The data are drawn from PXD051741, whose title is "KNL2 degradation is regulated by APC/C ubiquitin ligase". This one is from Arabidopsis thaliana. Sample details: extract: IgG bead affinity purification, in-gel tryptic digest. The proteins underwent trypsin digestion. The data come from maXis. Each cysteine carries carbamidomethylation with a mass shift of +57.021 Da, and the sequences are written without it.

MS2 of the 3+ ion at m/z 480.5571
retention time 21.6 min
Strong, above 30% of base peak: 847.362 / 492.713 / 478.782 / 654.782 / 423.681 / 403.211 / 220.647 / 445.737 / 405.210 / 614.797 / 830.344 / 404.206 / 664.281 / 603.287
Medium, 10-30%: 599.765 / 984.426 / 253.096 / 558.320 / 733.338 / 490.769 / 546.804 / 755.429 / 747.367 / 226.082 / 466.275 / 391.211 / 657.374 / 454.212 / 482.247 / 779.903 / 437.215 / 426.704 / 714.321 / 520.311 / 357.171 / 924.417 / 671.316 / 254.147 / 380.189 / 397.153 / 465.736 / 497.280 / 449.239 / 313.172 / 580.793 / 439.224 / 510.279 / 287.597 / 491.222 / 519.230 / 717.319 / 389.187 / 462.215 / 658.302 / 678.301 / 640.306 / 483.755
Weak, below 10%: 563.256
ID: IENVHDEEAPMR [90%]
Calculated monoisotopic mass: 1438.6511 Da
Cleavages seen: 5 of 11
Residues the ladder does not order: I1-N3, D6-E7, E8-A9, P10-R12
Matched peaks:
403.211 → y3
603.287 → y5
847.362 → y7
984.426 → y8
492.713 → y8 2+
357.171 → b3
519.230 → b9 2+
714.321 → y6-H2O
830.344 → y7-NH3
654.782 → y11-H2O 2+
439.224 → b4-NH3